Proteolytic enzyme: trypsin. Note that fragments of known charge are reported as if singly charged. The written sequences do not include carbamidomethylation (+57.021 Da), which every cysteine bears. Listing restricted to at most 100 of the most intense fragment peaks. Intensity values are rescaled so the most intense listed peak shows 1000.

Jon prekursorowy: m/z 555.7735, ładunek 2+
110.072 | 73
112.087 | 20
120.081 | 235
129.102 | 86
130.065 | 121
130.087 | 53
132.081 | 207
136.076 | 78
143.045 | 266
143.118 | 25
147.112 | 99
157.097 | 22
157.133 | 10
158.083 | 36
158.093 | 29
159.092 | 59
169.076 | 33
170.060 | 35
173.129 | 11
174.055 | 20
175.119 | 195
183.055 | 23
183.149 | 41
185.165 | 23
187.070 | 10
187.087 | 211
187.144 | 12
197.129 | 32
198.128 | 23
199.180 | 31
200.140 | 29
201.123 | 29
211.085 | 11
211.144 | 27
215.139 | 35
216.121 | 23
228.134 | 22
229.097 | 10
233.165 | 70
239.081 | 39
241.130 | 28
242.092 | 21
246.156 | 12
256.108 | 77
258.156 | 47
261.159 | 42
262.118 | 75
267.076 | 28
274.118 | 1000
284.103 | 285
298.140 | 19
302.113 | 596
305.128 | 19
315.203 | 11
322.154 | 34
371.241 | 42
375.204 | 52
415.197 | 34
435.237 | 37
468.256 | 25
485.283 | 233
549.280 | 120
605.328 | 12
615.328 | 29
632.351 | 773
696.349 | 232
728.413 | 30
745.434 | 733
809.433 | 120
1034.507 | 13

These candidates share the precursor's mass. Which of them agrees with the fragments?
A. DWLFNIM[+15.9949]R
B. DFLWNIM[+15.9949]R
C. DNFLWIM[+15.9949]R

DWLFNIM[+15.9949]R (A). The number of matched b and y ions is 8 for A, 4 for B and 3 for C.

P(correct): 99%
Peak labels:
274.12  a2
632.35  y5-CH4SO
745.43  y6-CH4SO
302.11  b2
284.10  b2-H2O
120.08  immonium F
485.28  y4-CH4SO
696.35  y5
175.12  y1
809.43  y6
549.28  y4
262.12  internal-FN
233.17  internal-LF-CO
159.09  immonium W
375.20  internal-LFN
258.16  y2-CH4SO
371.24  y3-CH4SO
261.16  internal-LF
435.24  y3
322.15  y2
415.20  b3
158.09  y1-NH3
200.14  internal-NI-CO
228.13  internal-NI
112.09  immonium R-NH3
305.13  y2-NH3